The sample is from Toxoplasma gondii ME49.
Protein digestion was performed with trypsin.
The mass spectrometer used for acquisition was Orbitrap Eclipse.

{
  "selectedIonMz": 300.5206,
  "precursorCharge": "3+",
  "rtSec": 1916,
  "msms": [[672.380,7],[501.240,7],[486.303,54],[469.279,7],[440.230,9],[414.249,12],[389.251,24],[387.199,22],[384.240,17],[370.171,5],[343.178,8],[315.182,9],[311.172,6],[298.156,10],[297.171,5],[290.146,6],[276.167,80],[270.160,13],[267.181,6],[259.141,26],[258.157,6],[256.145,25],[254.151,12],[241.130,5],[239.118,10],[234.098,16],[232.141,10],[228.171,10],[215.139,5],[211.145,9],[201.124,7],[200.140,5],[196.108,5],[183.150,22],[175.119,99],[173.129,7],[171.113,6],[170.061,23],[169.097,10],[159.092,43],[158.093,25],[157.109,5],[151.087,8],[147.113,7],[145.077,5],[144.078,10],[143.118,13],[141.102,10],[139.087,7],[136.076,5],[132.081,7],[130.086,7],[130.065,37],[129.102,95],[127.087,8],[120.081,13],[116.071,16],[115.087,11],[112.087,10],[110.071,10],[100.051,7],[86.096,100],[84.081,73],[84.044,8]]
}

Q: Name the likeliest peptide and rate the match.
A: VKWPITR (confidence 98%)

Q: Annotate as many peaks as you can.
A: y1 175.119, y2 276.167, y3 389.251, y4 486.303, y5 672.380, b2 228.171, b3 414.249, y1-H2O 157.109, y1-NH3 158.093, y2-H2O 258.157, y2-NH3 259.141, y4-NH3 469.279, b2-NH3 211.145, internal IT 215.139, internal KW 315.182, K-NH3 immonium 84.081, L/I immonium 86.096, R-NH3 immonium 112.087, W immonium 159.092